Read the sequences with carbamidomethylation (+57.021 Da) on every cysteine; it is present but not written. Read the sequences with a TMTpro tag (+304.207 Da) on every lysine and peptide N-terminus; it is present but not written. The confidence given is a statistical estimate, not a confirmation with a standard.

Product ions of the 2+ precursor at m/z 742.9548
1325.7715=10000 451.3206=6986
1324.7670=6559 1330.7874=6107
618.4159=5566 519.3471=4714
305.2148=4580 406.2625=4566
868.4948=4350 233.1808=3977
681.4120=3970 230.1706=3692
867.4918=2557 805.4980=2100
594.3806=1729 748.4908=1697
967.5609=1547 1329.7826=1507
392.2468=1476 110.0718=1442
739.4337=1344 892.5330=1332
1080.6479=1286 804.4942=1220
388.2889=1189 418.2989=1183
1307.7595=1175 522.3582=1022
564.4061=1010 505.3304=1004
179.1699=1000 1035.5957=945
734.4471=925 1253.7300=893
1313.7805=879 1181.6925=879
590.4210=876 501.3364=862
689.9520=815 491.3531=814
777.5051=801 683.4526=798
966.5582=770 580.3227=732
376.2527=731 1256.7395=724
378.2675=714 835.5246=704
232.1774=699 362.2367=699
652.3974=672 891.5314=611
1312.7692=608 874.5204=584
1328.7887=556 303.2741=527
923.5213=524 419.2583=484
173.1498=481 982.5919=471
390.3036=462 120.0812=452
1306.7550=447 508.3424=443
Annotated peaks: 305.21 is cleaved tag; 378.27 is a_1; 406.26 is b_1; 451.32 is y_1; 491.35 is a_2; 501.34 is b_2-18; 519.35 is b_2; 590.42 is a_3; 594.38 is y_2; 618.42 is b_3; 681.41 is y_3; 734.45 is precursor-17^2; 804.49 is b_4; 867.49 is y_4; 891.53 is b_5; 966.56 is y_5
Sequences that fit:
1. TLVWSE[+14.0157]K 90%
Chemical formula: C57[13C]14H115N11[15N]4O18 | Calculated monoisotopic mass: 1483.8896 Da | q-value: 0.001 | From protein: Leukotriene A-4 hydrolase (LTA4H, P09960) | Protein's organism: Homo sapiens

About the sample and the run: The sample was obtained from Homo sapiens. Enzyme used for proteolysis: trypsin. Precursors were fragmented using HCD; instrument: Q Exactive HF.